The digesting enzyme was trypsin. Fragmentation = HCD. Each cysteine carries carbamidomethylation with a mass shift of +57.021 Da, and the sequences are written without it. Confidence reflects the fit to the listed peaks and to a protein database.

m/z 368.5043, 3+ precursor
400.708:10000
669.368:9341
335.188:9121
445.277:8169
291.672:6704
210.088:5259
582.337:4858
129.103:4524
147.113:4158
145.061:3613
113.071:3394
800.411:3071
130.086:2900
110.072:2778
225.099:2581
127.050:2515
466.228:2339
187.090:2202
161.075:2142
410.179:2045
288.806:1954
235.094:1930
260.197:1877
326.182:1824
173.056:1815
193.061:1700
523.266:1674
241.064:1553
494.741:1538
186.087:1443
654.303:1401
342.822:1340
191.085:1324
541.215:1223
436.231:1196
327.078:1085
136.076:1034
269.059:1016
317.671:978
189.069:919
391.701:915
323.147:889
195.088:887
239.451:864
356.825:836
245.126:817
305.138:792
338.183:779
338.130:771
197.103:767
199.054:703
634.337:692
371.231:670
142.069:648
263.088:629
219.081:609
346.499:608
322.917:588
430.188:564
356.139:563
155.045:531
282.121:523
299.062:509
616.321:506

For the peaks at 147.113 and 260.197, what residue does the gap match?
Observed difference: 113.084. Matching residue: leucine or isoleucine (L/I). Residue mass: 113.084.

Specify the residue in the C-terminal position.
It is lysine (K).

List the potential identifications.
DGMMSHGQLK
Confidence in the match: 99%

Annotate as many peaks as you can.
110.07 → immonium H
129.10 → y1-H2O
130.09 → y1-NH3
145.06 → a2
147.11 → y1
155.05 → b2-H2O
161.08 → int(GM-CO)
173.06 → b2
186.09 → int(GQ)
189.07 → int(GM)
191.09 → int(MS-CO)
195.09 → int(HG)
197.10 → int(SH-CO)
219.08 → int(MS)
225.10 → int(SH)
235.09 → int(MM-CO)
260.20 → y2
263.09 → int(MM)
282.12 → int(SHG)
291.67 → y5^2
323.15 → int(HGQ)
326.18 → y6-H2O^2
335.19 → y6^2
338.13 → int(MSH-H2O)
356.14 → int(MSH)
371.23 → y3-NH3
391.70 → y7-H2O^2
400.71 → y7^2
410.18 → int(SHGQ)
436.23 → int(HGQL)
445.28 → y4
466.23 → y8^2
494.74 → y9^2
582.34 → y5
669.37 → y6
800.41 → y7

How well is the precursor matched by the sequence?
Since the calculated m/z is 368.5039, the error works out to +1.0 ppm.

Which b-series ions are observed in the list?
b2.

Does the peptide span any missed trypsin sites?
Missed cleavages: none.

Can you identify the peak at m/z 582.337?
The signal at m/z 582.337 is annotated y5: the last 5 residues (HGQLK), charge 1+.